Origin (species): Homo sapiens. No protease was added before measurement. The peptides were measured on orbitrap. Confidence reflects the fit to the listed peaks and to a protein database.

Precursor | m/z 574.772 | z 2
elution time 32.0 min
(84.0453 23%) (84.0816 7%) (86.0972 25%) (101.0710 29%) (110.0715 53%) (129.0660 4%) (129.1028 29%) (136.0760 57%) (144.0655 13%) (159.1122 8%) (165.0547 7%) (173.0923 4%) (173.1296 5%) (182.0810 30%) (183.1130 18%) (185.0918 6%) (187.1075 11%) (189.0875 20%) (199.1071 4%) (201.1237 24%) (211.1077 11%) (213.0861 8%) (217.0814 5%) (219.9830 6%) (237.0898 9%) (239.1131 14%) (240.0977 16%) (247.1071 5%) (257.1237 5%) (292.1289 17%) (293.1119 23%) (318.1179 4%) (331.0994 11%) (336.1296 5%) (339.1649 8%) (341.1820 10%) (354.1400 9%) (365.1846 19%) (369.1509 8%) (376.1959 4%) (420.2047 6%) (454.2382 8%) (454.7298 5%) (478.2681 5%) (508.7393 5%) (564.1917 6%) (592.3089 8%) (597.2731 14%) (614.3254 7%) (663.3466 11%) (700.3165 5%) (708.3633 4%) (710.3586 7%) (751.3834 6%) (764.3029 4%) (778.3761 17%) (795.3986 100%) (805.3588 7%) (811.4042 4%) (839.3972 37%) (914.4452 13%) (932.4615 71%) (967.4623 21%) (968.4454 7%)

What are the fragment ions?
{"84.0453": "E-H2O immonium", "86.0972": "L/I immonium", "101.0710": "Q immonium", "110.0715": "H immonium", "136.0760": "Y immonium", "182.0810": "y1", "189.0875": "a2", "217.0814": "b2", "239.1131": "internal TH", "292.1289": "y2-H2O", "293.1119": "y2-NH3", "336.1296": "b3-H2O", "354.1400": "b3", "420.2047": "b7^2+", "508.7393": "y8-NH3^2+", "597.2731": "b5", "708.3633": "y5", "710.3586": "b6", "778.3761": "y6-NH3", "795.3986": "y6", "811.4042": "a7", "839.3972": "b7", "914.4452": "y7-H2O", "932.4615": "y7", "967.4623": "b8"}

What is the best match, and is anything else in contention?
{"DTHSRIEQY": 0.99}

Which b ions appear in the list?
b2, b3, b5, b6, b7 and b8.

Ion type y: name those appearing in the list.
y1, y5, y6 and y7.